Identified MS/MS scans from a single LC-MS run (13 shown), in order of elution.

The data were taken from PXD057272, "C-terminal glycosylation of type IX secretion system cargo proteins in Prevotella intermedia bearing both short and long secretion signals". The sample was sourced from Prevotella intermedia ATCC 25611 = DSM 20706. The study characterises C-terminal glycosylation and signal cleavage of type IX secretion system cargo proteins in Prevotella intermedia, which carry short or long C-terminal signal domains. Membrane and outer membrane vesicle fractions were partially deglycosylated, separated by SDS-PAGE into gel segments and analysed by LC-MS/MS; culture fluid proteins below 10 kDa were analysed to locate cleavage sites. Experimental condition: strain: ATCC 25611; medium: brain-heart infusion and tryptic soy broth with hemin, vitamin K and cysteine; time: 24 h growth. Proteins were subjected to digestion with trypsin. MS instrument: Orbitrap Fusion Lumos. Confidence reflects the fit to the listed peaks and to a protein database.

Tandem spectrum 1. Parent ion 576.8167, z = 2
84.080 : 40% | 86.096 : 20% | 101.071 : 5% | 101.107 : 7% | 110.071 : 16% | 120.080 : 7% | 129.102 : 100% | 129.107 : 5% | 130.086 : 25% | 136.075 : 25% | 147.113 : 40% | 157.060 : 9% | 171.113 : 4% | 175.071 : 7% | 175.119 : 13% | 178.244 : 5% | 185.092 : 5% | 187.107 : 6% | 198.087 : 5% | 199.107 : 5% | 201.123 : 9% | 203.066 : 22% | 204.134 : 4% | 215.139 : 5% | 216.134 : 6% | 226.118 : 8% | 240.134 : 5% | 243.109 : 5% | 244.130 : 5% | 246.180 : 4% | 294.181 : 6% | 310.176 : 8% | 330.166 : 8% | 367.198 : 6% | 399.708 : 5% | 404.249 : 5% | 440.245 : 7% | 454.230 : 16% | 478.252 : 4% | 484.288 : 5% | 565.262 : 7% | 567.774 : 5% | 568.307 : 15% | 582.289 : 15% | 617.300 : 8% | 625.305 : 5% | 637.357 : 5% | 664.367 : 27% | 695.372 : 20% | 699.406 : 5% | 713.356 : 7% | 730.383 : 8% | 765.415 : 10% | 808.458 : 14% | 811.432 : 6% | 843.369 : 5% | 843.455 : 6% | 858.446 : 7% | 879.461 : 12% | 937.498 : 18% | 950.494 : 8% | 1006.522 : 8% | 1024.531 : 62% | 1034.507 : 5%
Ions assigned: {"y1": 147.113, "y2": 310.176, "y3": 367.198, "y4": 454.230, "y5": 582.289, "y6": 695.372, "y7": 808.458, "y8": 937.498, "y9": 1024.531, "b2": 216.134, "b6": 699.406, "b8": 843.455, "b9": 1006.522, "y1-18": 129.102, "y1-17": 130.086, "y5-17": 565.262, "b2-17": 199.107, "b4-18": 440.245, "a1": 101.107, "prec-17^2+": 568.307, "int(SEL)": 330.166, "K-17 immonium": 84.080, "L/I immonium": 86.096, "Q immonium": 101.071, "Y immonium": 136.075}
Interpretation: KSELLQSGYK (confidence 0.99)
Probable second peptide in the scan: SDANTPYGTVK (2+), giving b2 203.066, y2 246.180, y4 404.249, y6 664.367, y7 765.415, y8 879.461, y9 950.494

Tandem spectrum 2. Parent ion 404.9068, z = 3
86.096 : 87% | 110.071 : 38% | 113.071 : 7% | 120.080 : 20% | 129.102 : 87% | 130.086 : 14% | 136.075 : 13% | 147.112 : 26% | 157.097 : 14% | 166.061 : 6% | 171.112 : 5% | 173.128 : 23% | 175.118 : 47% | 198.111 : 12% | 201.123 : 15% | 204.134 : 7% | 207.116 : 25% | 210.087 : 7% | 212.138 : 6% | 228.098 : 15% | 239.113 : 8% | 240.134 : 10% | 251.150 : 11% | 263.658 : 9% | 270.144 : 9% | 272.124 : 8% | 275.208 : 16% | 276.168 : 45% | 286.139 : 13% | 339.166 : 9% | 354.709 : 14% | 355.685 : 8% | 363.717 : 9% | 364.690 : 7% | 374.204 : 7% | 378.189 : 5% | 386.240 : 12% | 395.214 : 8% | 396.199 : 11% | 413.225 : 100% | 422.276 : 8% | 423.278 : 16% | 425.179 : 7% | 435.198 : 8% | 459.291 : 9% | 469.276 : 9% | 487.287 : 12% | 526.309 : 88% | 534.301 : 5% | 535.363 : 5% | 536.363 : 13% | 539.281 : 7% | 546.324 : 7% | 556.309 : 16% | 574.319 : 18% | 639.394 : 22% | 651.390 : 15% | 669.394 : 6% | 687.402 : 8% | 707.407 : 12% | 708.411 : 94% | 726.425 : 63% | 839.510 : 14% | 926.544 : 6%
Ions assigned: {"y1": 175.118, "y2": 276.168, "y3": 413.225, "y3^2+": 207.116, "y4": 526.309, "y4^2+": 263.658, "y5": 639.394, "y6": 726.425, "y6^2+": 363.717, "y7": 839.510, "y8": 926.544, "b4": 374.204, "b5": 487.287, "b6": 574.319, "b7": 687.402, "b9^2+": 469.276, "y3-18": 395.214, "y3-17": 396.199, "y3-18^2+": 198.111, "y6-18": 708.411, "y6-18^2+": 354.709, "y10-17^2+": 534.301, "b3-17": 270.144, "b6-18": 556.309, "b7-18": 669.394, "a5": 459.291, "a6": 546.324, "int(SI-28)": 173.128, "int(SI)": 201.123, "int(HT)": 239.113, "int(IH)": 251.150, "L/I immonium": 86.096, "H immonium": 110.071}
Interpretation: KGTSISIIHTR (confidence 0.99)
Probable second peptide in the scan: VGDIFKK (2+), giving y1 147.112, b2 157.097, b3 272.124, y2 275.208, y3 422.276, y4 535.363, y6 707.407

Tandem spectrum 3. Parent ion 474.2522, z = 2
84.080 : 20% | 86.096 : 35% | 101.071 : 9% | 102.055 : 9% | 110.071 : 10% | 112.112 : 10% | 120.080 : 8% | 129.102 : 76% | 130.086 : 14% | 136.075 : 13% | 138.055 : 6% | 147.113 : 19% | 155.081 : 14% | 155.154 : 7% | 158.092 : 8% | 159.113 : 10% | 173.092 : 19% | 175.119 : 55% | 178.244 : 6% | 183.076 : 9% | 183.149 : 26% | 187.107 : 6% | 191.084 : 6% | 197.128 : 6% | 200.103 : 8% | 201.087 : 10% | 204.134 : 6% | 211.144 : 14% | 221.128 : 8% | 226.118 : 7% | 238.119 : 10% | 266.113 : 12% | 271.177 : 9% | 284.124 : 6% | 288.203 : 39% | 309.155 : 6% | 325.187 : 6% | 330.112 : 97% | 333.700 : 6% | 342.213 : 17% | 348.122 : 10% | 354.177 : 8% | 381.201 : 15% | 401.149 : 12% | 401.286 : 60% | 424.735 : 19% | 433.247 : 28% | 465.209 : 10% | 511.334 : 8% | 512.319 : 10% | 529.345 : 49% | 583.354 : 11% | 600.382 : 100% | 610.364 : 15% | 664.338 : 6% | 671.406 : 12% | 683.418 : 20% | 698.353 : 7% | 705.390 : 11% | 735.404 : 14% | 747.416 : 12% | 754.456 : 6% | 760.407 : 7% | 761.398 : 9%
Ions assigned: {"y1": 175.119, "y2": 288.203, "y3": 401.286, "y4": 529.345, "y5": 600.382, "y6": 747.416, "b2": 201.087, "b3": 348.122, "y1-17": 158.092, "y2-17": 271.177, "y4-18": 511.334, "y4-17": 512.319, "y5-17": 583.354, "y6-64": 683.418, "y7-64": 754.456, "b2-18": 183.076, "b3-64": 284.124, "b3-18": 330.112, "b4-18": 401.149, "a1": 102.055, "a2": 173.092, "int(AQ)": 200.103, "L/I immonium": 86.096, "Q immonium": 101.071}
Interpretation: EAM[+15.9949]AQIIR (confidence 0.99)

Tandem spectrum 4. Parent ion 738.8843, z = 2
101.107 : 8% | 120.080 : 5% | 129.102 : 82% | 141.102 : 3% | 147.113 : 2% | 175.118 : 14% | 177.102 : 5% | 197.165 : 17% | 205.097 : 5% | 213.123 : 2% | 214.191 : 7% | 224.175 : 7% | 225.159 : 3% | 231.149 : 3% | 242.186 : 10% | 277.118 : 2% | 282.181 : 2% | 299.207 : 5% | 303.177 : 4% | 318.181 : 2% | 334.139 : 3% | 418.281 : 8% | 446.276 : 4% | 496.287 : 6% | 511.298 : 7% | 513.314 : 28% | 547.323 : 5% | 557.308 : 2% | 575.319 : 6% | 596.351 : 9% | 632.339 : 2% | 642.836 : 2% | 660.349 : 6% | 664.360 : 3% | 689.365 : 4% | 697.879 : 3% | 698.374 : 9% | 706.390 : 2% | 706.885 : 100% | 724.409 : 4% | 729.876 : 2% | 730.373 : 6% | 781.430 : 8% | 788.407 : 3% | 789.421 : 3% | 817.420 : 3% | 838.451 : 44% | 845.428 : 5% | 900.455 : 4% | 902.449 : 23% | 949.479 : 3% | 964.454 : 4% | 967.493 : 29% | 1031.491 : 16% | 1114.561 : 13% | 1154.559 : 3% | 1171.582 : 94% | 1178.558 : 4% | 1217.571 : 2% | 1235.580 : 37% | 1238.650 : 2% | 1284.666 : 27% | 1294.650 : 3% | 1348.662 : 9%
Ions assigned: {"y1": 175.118, "y2": 303.177, "y4": 513.314, "y5": 660.349, "y6": 788.407, "y7": 845.428, "y8": 902.449, "y9": 1031.491, "y10": 1178.558, "y11": 1235.580, "y12": 1348.662, "b2": 242.186, "b3": 299.207, "b4": 446.276, "b5": 575.319, "b6": 632.339, "b7": 689.365, "b8": 817.420, "b9": 964.454, "y4-17": 496.287, "y5-64": 596.351, "y6-64": 724.409, "y7-64": 781.430, "y8-64": 838.451, "y9-64": 967.493, "y10-64": 1114.561, "y11-64": 1171.582, "y11-18": 1217.571, "y12-64": 1284.666, "b2-18": 224.175, "b2-17": 225.159, "b3-17": 282.181, "b5-18": 557.308, "b9-64": 900.455, "b12-64": 1238.650, "a1": 101.107, "a2": 214.191, "a4": 418.281, "a5": 547.323, "a8": 789.421, "prec-64^2+": 706.885, "prec-18^2+": 729.876, "prec-17^2+": 730.373, "int(IGF)": 318.181, "int(GFE)": 334.139, "F immonium": 120.080}
Interpretation: KIGFEGGQM[+15.9949]PLQR (confidence 0.99)

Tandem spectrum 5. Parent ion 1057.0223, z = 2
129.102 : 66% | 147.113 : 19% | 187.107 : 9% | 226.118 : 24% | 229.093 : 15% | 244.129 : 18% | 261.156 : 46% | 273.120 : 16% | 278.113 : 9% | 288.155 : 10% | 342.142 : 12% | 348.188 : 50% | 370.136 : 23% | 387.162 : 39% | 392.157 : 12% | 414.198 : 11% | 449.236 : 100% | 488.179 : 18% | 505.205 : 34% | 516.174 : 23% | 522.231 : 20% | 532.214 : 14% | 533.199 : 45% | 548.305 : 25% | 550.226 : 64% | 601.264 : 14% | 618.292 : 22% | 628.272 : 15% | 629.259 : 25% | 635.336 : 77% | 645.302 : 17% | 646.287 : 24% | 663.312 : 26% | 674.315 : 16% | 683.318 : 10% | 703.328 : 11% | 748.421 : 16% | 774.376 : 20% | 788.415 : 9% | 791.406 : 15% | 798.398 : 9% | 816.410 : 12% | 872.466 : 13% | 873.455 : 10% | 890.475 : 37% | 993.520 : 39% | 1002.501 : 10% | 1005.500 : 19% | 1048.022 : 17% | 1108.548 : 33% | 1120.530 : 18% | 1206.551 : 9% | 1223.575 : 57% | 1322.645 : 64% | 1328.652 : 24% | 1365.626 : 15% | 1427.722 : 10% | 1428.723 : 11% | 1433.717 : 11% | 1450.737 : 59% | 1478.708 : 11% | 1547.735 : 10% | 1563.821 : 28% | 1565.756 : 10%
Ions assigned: {"y1": 147.113, "y2": 261.156, "y3": 348.188, "y4": 449.236, "y5": 548.305, "y6": 635.336, "y7": 748.421, "y10": 993.520, "y11": 1108.548, "y12": 1223.575, "y13": 1322.645, "y14": 1450.737, "y15": 1563.821, "b3": 273.120, "b4": 387.162, "b5": 550.226, "b6": 663.312, "b7": 791.406, "b8": 890.475, "b9": 1005.500, "b10": 1120.530, "b13": 1365.626, "b13^2+": 683.318, "b14": 1478.708, "b15": 1565.756, "y1-18": 129.102, "y2-17": 244.129, "y12-17": 1206.551, "y14-17": 1433.717, "b4-17": 370.136, "b5-18": 532.214, "b5-17": 533.199, "b6-18": 645.302, "b6-17": 646.287, "b7-17": 774.376, "b8-18": 872.466, "b8-17": 873.455, "b13-18^2+": 674.315, "b15-18": 1547.735, "a5": 522.231, "prec-18^2+": 1048.022, "int(SV)": 187.107, "int(NN)": 229.093, "int(NY)": 278.113, "int(SVT)": 288.155, "int(NNY)": 392.157}
Interpretation: TGNNYLKVDDSGTISVTSNK (confidence 0.99)

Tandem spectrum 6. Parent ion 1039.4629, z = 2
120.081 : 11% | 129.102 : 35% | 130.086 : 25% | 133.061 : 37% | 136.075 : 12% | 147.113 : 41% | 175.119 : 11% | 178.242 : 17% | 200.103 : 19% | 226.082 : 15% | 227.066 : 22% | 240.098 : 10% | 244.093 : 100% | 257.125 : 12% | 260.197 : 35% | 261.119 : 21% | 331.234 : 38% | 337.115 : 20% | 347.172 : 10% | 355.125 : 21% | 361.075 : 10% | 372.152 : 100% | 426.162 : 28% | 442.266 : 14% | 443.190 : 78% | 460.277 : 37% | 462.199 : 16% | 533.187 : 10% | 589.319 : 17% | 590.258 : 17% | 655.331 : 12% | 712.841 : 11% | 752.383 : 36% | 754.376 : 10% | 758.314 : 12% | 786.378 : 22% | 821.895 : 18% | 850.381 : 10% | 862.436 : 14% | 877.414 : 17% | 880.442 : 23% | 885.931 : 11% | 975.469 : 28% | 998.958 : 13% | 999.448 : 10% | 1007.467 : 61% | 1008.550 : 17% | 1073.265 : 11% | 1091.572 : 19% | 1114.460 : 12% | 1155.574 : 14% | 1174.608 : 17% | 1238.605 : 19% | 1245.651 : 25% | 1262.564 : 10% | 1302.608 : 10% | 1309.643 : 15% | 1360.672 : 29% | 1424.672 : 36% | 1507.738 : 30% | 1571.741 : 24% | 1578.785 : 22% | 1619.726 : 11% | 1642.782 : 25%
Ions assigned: {"y1": 147.113, "y2": 260.197, "y3": 331.234, "y4": 460.277, "y5": 589.319, "y6": 752.383, "y7": 880.442, "y9": 1155.574, "y10": 1302.608, "b2": 244.093, "b3": 372.152, "b4": 443.190, "b5": 590.258, "y1-18": 129.102, "y1-17": 130.086, "y4-18": 442.266, "y7-18": 862.436, "y9-64": 1091.572, "y10-64": 1238.605, "y11-64": 1309.643, "y12-64": 1424.672, "y13-64": 1571.741, "y14-64": 1642.782, "b2-18": 226.082, "b2-17": 227.066, "b3-17": 355.125, "b4-17": 426.162, "b7-18": 758.314, "prec-64^2+": 1007.467, "int(QA)": 200.103, "int(QQ)": 257.125, "int(QAF)": 347.172, "int(QAFD)": 462.199, "F immonium": 120.081, "Y immonium": 136.075}
Interpretation: DQQAFDAM[+15.9949]M[+15.9949]KQYEEALK (confidence 0.99)

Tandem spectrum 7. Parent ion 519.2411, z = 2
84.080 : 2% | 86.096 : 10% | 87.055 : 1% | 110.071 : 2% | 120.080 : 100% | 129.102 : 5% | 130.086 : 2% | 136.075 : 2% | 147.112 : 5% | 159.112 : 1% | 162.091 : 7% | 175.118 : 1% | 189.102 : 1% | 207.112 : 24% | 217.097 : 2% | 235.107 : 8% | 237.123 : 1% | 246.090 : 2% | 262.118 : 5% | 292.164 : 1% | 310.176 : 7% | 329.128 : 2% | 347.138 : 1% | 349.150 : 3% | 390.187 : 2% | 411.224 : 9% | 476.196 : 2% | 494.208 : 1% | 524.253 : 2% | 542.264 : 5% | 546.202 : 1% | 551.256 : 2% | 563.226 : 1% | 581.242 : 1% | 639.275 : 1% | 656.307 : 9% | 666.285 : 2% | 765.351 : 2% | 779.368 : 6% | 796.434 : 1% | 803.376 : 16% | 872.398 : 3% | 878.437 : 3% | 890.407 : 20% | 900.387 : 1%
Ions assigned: {"y1": 147.112, "y2": 310.176, "y3": 411.224, "y4": 542.264, "y5": 656.307, "y6": 803.376, "y7": 890.407, "b2": 235.107, "y1-18": 129.102, "y1-17": 130.086, "y2-18": 292.164, "y4-18": 524.253, "y5-17": 639.275, "y7-18": 872.398, "b2-18": 217.097, "a2": 207.112, "int(NM)": 246.090, "int(FN)": 262.118, "int(NMT-18)": 329.128, "int(NMT)": 347.138, "int(SFN)": 349.150, "int(FNMT)": 494.208, "K-17 immonium": 84.080, "N immonium": 87.055, "F immonium": 120.080, "Y immonium": 136.075}
Interpretation: FSFNMTYK (confidence 0.99)

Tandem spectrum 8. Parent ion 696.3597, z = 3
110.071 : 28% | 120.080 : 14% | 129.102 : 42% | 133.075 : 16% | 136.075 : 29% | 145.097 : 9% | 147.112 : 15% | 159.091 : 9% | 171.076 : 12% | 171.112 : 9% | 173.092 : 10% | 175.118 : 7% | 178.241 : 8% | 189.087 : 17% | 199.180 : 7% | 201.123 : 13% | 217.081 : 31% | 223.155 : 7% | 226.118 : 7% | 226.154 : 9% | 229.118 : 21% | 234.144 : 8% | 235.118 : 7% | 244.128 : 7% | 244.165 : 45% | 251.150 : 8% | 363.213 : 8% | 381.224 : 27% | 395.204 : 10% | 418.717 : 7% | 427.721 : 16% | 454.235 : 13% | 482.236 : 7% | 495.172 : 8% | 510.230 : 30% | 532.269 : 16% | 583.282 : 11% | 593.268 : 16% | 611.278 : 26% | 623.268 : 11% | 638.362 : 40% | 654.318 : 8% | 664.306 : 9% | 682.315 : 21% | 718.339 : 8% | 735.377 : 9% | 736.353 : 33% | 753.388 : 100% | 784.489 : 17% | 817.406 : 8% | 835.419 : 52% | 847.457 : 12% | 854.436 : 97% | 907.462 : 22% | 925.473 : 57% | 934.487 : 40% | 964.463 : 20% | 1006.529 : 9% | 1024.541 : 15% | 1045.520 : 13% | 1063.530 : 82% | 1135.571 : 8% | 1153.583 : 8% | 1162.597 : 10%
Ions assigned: {"y1": 147.112, "y2": 244.165, "y3": 381.224, "y6": 638.362, "y7": 753.388, "y8": 854.436, "y8^2+": 427.721, "y9": 925.473, "y10": 1024.541, "y11": 1153.583, "b2": 217.081, "b4": 495.172, "b5": 623.268, "b6": 736.353, "b7": 835.419, "b8": 934.487, "b9": 1063.530, "b9^2+": 532.269, "b10": 1162.597, "y1-18": 129.102, "y2-18": 226.154, "y3-18": 363.213, "y7-18": 735.377, "y8-18^2+": 418.717, "y9-18": 907.462, "y9-18^2+": 454.235, "y10-18": 1006.529, "y11-18": 1135.571, "b6-18": 718.339, "b7-18": 817.406, "b9-18": 1045.520, "a2": 189.087, "int(AT-28)": 145.097, "int(VA)": 171.112, "int(AT)": 173.092, "int(SI)": 201.123, "int(IH-28)": 223.155, "int(VE)": 229.118, "int(HP)": 235.118, "int(DK)": 244.128, "int(IH)": 251.150, "int(GSIH)": 395.204, "H immonium": 110.071, "Y immonium": 136.075}
Interpretation: TDYDKLVVEVATDGSIHPK (confidence 0.99)

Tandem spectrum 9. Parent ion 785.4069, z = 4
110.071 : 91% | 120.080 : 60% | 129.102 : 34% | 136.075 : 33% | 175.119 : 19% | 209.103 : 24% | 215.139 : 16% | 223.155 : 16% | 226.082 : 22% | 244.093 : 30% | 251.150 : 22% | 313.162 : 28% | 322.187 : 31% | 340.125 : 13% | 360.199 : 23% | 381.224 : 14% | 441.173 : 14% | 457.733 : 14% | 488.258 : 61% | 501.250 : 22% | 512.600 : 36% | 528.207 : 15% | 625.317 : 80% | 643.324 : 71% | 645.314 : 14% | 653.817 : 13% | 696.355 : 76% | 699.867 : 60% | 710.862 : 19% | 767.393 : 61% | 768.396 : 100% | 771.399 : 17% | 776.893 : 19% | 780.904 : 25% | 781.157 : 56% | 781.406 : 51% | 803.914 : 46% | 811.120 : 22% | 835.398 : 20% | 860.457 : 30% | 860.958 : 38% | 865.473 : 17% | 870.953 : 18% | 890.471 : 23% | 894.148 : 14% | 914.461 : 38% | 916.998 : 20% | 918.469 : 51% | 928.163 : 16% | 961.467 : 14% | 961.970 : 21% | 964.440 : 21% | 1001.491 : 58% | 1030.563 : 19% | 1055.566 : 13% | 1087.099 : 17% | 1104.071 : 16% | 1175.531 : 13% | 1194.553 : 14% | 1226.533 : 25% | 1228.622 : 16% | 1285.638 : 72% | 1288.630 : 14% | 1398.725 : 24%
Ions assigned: {"y1": 175.119, "y3": 360.199, "y4": 488.258, "y5": 625.317, "y5^2+": 313.162, "y6": 696.355, "y7": 767.393, "y8": 914.461, "y8^2+": 457.733, "y9": 1001.491, "y9^2+": 501.250, "y12": 1228.622, "y13": 1285.638, "y13^2+": 643.324, "y14": 1398.725, "y14^2+": 699.867, "y15^2+": 768.396, "y15^3+": 512.600, "y16^2+": 803.914, "y17^2+": 860.457, "y18^2+": 916.998, "y20^2+": 1030.563, "y21^2+": 1087.099, "y25^3+": 894.148, "b2": 244.093, "b11^2+": 653.817, "b15^2+": 870.953, "b2-18": 226.082, "b3-18": 340.125, "b4-18": 441.173, "b5-18": 528.207, "b10-18": 1175.531, "b11-18": 1288.630, "b21-18^2+": 1104.071, "prec-18^4+": 780.904, "prec-17^4+": 781.157, "int(AH)": 209.103, "int(HL-28)": 223.155, "int(HL)": 251.150, "int(IAH)": 322.187, "H immonium": 110.071, "F immonium": 120.080, "Y immonium": 136.075, "prec-17^4+ 13C": 781.406, "y17^2+ 13C": 860.958}
Interpretation: ENNTSYEKLNLIIAHLGGGISFAAHQQGR (confidence 0.99)
Probable second peptide in the scan: IVRDETGFPLDFETEGEFPR (3+), giving b7 771.399, y7 835.398, b8 918.469, y8 964.440, y10 1226.533

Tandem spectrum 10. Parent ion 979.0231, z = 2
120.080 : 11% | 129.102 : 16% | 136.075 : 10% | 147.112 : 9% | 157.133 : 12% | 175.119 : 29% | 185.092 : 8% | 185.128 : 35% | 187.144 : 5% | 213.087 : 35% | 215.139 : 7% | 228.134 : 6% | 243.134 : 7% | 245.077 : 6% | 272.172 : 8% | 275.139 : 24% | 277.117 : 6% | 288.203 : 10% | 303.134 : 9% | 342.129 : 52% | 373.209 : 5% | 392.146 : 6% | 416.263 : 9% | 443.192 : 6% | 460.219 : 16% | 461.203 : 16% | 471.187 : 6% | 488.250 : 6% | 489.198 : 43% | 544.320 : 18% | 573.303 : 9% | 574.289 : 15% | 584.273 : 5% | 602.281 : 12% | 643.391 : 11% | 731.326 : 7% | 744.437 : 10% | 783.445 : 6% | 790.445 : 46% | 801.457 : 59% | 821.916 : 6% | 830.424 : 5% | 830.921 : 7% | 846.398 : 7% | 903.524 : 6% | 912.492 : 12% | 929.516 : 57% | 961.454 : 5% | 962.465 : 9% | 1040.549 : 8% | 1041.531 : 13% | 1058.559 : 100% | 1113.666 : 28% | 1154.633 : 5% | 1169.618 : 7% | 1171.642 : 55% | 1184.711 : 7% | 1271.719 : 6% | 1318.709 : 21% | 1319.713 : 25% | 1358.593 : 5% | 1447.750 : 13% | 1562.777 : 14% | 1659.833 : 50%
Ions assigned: {"y1": 175.119, "y2": 288.203, "y3": 416.263, "y4": 544.320, "y5": 643.391, "y6": 744.437, "y7": 801.457, "y8": 929.516, "y9": 1058.559, "y10": 1171.642, "y11": 1318.709, "y12": 1447.750, "y13": 1562.777, "y14": 1659.833, "y14^2+": 830.424, "b2": 185.128, "y7-18": 783.445, "y8-17": 912.492, "y9-18": 1040.549, "y9-17": 1041.531, "a2": 157.133, "int(PD-28)": 185.092, "int(PD)": 213.087, "int(IE-28)": 215.139, "int(VQ)": 228.134, "int(IE)": 243.134, "int(DE)": 245.077, "int(EF)": 277.117, "int(PDE)": 342.129, "int(DEF)": 392.146, "int(PDEF)": 489.198, "int(PDEFI)": 602.281, "int(PDEFIE)": 731.326, "F immonium": 120.080, "y14^2+ 13C": 830.921, "y11 13C": 1319.713}
Interpretation: LALPDEFIEQGTVQQLR (confidence 0.99)

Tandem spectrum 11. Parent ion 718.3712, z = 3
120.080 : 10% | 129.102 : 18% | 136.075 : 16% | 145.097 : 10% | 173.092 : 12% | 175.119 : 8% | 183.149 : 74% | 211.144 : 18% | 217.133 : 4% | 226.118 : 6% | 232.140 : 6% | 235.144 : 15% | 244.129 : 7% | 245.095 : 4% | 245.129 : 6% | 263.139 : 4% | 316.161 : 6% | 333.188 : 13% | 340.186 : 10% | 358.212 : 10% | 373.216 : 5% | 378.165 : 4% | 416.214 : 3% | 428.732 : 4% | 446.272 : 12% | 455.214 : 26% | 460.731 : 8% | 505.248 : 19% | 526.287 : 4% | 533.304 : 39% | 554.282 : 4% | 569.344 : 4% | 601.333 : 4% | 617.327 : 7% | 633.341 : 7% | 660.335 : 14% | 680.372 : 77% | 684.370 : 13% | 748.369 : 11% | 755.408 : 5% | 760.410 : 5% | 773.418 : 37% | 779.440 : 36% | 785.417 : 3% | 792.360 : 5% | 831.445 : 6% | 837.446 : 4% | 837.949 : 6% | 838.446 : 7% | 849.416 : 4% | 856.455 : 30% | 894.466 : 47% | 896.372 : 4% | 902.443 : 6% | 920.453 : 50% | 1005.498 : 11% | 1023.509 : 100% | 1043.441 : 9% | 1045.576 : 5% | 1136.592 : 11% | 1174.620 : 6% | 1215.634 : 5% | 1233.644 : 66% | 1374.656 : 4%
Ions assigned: {"y1": 175.119, "y2": 232.140, "y3": 333.188, "y4": 446.272, "y5": 533.304, "y6": 680.372, "y7": 779.440, "y8": 894.466, "y9": 1023.509, "y10": 1136.592, "y11": 1233.644, "y11^2+": 617.327, "b2": 173.092, "b4": 416.214, "b6": 660.335, "b7": 773.418, "b8": 920.453, "b8^2+": 460.731, "b12": 1374.656, "y3-17": 316.161, "y9-18": 1005.498, "y11-18": 1215.634, "b7-18": 755.408, "b8-64": 856.455, "b8-18": 902.443, "a2": 145.097, "int(PI-28)": 183.149, "int(PI)": 211.144, "int(PF-28)": 217.133, "int(DK)": 244.129, "int(M[+15.9949]P)": 245.095, "int(PF)": 245.129, "int(PIE)": 340.186, "int(PFL)": 358.212, "int(PIED)": 455.214, "int(PFLM[+15.9949])": 505.248, "int(PIEDV)": 554.282, "F immonium": 120.080}
Interpretation: ATDKPFLM[+15.9949]PIEDVFSITGR (confidence 0.99)

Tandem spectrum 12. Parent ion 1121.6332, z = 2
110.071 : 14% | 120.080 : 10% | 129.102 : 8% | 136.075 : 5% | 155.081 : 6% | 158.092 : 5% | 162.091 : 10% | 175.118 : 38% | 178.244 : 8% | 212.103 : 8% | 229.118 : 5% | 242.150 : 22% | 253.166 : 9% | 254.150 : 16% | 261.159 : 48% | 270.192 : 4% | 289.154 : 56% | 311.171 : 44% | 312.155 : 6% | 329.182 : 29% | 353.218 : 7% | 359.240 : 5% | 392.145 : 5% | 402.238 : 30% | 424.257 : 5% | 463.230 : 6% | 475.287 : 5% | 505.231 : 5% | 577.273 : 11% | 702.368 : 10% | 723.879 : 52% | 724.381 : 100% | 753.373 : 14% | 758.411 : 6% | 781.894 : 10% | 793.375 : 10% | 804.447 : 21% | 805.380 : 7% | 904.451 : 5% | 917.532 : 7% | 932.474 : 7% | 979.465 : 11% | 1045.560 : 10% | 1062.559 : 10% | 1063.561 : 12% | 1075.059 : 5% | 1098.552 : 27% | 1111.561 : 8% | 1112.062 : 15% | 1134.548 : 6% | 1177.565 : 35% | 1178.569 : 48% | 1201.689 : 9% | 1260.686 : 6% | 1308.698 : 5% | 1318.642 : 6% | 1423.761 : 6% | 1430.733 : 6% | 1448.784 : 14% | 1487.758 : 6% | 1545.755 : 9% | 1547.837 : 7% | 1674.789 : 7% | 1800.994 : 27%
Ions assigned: {"y4": 475.287, "y7": 804.447, "y8": 917.532, "y13": 1448.784, "y17": 1800.994, "b2": 242.150, "b3": 329.182, "y1-18": 129.102, "b3-18": 311.171, "b3-17": 312.155, "b4-18": 424.257, "b13-17": 1308.698, "int(PGV)": 254.150, "int(PGVV)": 353.218}
Interpretation: IQSIPGVVSTETLISLEQSIK (confidence 0.90)

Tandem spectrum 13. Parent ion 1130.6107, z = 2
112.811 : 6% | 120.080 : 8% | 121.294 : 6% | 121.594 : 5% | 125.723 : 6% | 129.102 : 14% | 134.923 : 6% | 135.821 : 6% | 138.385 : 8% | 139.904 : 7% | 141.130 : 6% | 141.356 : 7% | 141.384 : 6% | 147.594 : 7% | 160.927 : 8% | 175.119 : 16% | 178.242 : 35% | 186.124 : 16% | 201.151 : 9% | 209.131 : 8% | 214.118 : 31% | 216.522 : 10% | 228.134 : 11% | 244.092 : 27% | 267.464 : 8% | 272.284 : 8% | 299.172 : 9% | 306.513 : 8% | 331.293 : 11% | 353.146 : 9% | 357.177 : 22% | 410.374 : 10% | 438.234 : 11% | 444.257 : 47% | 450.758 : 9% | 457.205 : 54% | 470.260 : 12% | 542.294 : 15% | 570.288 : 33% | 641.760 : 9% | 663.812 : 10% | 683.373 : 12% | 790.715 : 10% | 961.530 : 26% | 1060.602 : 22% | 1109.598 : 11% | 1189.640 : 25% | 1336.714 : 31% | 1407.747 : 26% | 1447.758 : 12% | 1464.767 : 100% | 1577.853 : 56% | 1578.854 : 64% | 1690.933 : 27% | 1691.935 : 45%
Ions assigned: {"y1": 175.119, "y4": 444.257, "y9": 961.530, "y10": 1060.602, "y11": 1189.640, "y12": 1336.714, "y13": 1407.747, "y14": 1464.767, "y15": 1577.853, "y16": 1690.933, "b2": 214.118, "b4": 457.205, "b5": 570.288, "b6": 683.373, "a2": 186.124, "a5": 542.294, "int(VQ)": 228.134, "int(QD)": 244.092, "int(QDI)": 357.177, "int(QDII)": 470.260, "F immonium": 120.080, "y15 13C": 1578.854, "y16 13C": 1691.935}
Interpretation: NVQDIILGAFEVTTTTLPTAR (confidence 0.99)